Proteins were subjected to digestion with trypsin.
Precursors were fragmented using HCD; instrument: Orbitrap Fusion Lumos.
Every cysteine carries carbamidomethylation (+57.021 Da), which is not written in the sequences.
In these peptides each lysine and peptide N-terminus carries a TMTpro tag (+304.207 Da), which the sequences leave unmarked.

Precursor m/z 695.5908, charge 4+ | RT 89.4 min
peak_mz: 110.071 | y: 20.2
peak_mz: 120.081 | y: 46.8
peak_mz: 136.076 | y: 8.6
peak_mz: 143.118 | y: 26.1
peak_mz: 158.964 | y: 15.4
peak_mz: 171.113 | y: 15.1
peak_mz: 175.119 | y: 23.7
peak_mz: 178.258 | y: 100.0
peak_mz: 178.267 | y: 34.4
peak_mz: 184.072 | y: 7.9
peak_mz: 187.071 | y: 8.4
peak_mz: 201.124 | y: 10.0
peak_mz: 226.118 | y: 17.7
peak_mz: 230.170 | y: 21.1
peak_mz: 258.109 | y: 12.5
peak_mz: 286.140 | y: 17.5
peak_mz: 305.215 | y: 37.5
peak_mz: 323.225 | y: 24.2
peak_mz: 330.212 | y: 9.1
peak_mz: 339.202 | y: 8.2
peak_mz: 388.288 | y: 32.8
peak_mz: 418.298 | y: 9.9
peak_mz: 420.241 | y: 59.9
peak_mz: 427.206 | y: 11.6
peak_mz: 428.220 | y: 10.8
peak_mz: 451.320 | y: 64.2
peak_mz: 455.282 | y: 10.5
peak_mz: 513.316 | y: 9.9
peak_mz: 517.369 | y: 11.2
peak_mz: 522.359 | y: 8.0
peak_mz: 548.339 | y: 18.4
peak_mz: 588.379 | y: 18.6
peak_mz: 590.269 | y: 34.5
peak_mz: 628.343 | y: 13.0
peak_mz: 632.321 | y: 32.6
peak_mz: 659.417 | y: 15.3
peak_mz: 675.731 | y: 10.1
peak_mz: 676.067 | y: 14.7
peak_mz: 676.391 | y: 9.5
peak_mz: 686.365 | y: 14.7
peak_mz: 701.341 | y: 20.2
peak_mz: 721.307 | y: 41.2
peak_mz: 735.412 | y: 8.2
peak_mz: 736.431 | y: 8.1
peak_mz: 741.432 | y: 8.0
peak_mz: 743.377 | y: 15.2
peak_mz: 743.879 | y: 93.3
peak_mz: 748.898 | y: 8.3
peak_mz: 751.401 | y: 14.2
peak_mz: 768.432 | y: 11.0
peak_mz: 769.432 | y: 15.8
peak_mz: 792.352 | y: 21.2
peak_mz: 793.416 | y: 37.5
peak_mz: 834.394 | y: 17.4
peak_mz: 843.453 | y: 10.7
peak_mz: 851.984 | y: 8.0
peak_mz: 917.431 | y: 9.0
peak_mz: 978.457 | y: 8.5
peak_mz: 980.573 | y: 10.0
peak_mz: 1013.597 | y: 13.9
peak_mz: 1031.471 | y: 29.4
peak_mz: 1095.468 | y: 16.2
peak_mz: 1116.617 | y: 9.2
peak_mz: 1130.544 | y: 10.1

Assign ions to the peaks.
175.119 [y1], 427.206 [y3], 590.269 [y4], 721.307 [y5], 834.394 [y6], 1095.468 [y8], 420.241 [b1], 632.321 [b3], 792.352 [b4], 686.365 [b6++], 743.879 [b7++], 793.416 [b8++], 917.431 [y7-CH4SO], 1031.471 [y8-CH4SO], 1130.544 [y9-CH4SO], 110.071 [H immonium], 120.081 [F immonium], 136.076 [Y immonium], 305.215 [intact tag]

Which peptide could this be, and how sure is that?
1) DPDCFKDVVNM[+15.9949]LMYHDR (fairly confident)

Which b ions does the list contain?
b1, b3, b4, b6, b7 and b8.

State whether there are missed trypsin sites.
1 skipped, after K6.